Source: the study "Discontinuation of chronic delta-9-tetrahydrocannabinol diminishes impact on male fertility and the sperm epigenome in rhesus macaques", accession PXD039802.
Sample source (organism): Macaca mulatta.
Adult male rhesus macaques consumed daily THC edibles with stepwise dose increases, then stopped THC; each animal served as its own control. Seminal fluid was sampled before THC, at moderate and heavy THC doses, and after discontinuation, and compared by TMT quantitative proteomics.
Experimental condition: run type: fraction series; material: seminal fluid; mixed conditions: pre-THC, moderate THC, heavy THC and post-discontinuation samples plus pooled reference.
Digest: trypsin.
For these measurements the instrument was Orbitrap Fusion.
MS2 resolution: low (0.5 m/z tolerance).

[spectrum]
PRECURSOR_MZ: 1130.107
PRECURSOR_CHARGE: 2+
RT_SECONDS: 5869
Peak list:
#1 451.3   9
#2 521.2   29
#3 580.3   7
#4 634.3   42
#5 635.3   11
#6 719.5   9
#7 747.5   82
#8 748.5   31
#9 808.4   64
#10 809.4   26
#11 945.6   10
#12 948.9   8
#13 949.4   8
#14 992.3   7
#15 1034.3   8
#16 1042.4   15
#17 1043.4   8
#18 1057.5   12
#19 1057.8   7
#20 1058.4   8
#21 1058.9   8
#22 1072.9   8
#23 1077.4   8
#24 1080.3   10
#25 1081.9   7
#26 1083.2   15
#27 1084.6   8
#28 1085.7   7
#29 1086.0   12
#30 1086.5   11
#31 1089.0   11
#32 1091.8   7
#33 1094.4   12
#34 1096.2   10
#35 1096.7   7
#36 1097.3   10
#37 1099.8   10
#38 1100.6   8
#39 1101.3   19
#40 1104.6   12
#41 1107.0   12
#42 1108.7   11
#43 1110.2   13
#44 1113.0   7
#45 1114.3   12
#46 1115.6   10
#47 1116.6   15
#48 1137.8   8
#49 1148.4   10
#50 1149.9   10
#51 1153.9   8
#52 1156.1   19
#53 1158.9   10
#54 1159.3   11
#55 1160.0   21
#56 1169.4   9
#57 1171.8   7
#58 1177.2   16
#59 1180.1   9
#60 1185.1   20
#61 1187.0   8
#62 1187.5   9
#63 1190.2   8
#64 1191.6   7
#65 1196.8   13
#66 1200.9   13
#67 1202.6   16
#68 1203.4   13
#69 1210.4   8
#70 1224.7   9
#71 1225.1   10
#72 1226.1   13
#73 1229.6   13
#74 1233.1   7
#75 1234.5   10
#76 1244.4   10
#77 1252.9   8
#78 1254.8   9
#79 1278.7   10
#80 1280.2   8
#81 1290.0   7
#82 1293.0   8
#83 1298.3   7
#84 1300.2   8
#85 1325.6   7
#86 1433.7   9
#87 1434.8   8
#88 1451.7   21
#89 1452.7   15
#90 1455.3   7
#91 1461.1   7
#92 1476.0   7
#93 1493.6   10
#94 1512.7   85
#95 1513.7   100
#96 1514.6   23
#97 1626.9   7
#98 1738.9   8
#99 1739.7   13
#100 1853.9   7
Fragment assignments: [(451.3, "y1"), (580.3, "y2"), (808.4, "y4"), (1042.4, "y6"), (1202.6, "y7"), (1512.7, "y10"), (1738.9, "y12"), (1853.9, "y13"), (521.2, "b2"), (634.3, "b3"), (747.5, "b4"), (1057.5, "b7"), (1451.7, "b10"), (1433.7, "b10-H2O"), (719.5, "a4"), (635.3, "b3 M+1"), (748.5, "b4 M+1"), (809.4, "y4 M+1"), (1043.4, "y6 M+1"), (1203.4, "y7 M+1"), (1434.8, "b10-H2O M+1"), (1452.7, "b10 M+1"), (1513.7, "y10 M+1")]
Sequences that fit:
1) (+304.21)-TDLLPNVC(+57.02)SFPMEK(+304.21) (prob. 99%)
PTMs: a TMTpro tag on the N-terminus, carbamidomethylation on C8 and a TMTpro tag on K14 | Formula: C88[13C]14H165N19[15N]4O29S2 | Intensity explained: 45% | Backbone bonds with an ion: 9 of 13 | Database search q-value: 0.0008 | Protein match: Serine peptidase inhibitor, Kunitz type 3 (SPINT3, G7N4Q1) | Residues: 29-42